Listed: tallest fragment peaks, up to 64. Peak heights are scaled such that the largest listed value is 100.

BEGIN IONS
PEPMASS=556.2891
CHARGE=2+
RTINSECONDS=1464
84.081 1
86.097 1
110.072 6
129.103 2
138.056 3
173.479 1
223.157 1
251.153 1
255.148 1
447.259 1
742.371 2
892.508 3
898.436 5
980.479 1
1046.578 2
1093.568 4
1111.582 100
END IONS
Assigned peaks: 251.15: b2, 742.37: b6, 980.48: b8, 223.16: a2, 86.10: immonium L/I, 110.07: immonium H
Candidates, best first: {"HLQEPHHTL": "highly likely"}
Error: +5.9 ppm; Matched intensity: 9%; Backbone bonds with an ion: 3 of 8; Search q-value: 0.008; Measured neutral mass: 1110.564 Da; Stretches of unproven order: H1-L2, Q3-H6, H7-T8

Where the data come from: Organism(s): Homo sapiens. Was there a digestion step? No, the peptides were measured without protease treatment. Data were collected on Orbitrap Fusion.